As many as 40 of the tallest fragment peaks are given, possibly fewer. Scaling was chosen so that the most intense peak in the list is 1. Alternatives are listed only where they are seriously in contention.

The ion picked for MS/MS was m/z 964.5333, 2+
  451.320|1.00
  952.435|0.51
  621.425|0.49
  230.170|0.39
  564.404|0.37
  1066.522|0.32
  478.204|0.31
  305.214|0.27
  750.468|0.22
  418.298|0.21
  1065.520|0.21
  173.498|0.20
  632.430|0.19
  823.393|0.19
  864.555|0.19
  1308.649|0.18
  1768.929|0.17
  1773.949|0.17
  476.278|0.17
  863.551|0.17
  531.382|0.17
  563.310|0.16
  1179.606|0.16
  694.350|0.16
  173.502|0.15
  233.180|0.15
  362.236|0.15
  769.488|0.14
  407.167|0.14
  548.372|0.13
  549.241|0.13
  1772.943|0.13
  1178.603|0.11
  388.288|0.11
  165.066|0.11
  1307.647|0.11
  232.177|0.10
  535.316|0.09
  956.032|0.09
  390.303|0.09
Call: [TMTpro]-GNSMEEILEGLK[TMTpro] - high, 99%
Modified residues: a TMTpro tag on the N-terminus and a TMTpro tag on K12; Precursor error: -3.2 ppm; Share of listed intensity explained: 53%; Observed mass: 1927.052 Da; Order not fixed by the main ion series: none
Peak assignments:
451.320 y1
564.404 y2
621.425 y3
750.468 y4
863.551 y5
362.236 b1
476.278 b2
563.310 b3
694.350 b4
823.393 b5
952.435 b6
1065.520 b7
1178.603 b8
1307.647 b9
535.316 a3
305.214 tag ion
1179.606 b8 iso1

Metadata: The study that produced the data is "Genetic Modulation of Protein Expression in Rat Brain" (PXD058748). Origin (species): Rattus norvegicus. Conditions of this sample: material: whole brain. Digestion: trypsin. Acquisition details: instrument Orbitrap Fusion, fragmentation HCD.